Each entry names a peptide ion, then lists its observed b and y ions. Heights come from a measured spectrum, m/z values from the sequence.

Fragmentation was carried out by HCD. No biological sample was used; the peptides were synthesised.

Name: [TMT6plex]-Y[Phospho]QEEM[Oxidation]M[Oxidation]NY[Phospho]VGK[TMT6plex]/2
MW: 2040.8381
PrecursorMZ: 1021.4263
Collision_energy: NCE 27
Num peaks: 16
376.2757 32 y1
433.2972 100 y2
473.1999 34 b1
532.3656 51 y3
601.2584 17 b2
730.3010 42 b3
775.3953 18 y4
859.3436 43 b4
889.4382 16 y5
1006.3790 26 b5
1036.4736 21 y6
1183.5090 10 y7
1267.4574 8 b7
1312.5516 9 y8
1510.4871 9 b8
1609.5554 18 b9

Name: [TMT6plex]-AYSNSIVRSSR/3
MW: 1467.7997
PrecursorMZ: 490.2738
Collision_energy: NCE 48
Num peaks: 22
175.1190 83 y1
253.1457 2 y4(2+)
262.1510 19 y2
301.2073 100 b1
302.6799 3 y5(2+)
349.1830 55 y3
359.2219 5 y6(2+)
402.7379 8 y7(2+)
459.7594 4 y8(2+)
464.2707 87 b2
503.2754 8 y9(2+)
505.2841 2 y4
551.3027 62 b3
560.8193 2 b8(2+)
584.8071 11 y10(2+)
604.3525 2 y5
647.8513 3 b10(2+)
665.3456 55 b4
752.3776 27 b5
865.4617 3 b6
964.5301 2 b7
1005.5436 2 y9

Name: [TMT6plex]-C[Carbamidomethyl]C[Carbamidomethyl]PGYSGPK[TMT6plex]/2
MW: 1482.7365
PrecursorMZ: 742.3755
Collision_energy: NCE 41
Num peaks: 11
376.2757 25 y1
390.2009 100 b1
473.3285 53 y2
530.3500 88 y3
550.2315 94 b2
617.3820 70 y4
780.4453 19 y5
934.5195 83 y7
954.4011 22 b6
1011.4225 18 b7
1094.5502 22 y8

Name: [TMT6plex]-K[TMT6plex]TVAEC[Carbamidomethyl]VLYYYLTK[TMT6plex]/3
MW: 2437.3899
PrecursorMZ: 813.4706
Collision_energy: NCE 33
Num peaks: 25
344.7415 2 b2(2+)
376.2757 19 y1
394.2757 5 b3(2+)
429.7943 5 b4(2+)
477.3234 39 y2
494.3156 13 b5(2+)
574.3309 74 b6(2+)
587.4281 2 b1
590.4075 33 y3
623.8651 88 b7(2+)
680.4072 100 b8(2+)
753.4708 41 y4
761.9388 35 b9(2+)
787.5442 2 b3
843.4705 10 b10(2+)
858.5813 3 b4
916.5341 34 y5
925.0021 3 b11(2+)
987.6239 4 b5
1079.5974 20 y6
1147.6545 6 b6
1192.6815 10 y7
1246.7230 7 b7
1359.8070 5 b8
1522.8704 2 b9

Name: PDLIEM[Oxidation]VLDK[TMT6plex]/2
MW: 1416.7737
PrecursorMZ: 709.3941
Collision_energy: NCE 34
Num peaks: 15
213.0870 53 b2
326.1711 100 b3
376.2757 49 y1
425.7489 2 y5(2+)
439.2551 19 b4
491.3027 47 y2
568.2977 13 b5
604.3867 76 y3
703.4551 44 y4
715.3331 11 b6
814.4015 10 b7
850.4905 23 y5
927.4856 3 b8
979.5331 34 y6
1092.6172 9 y7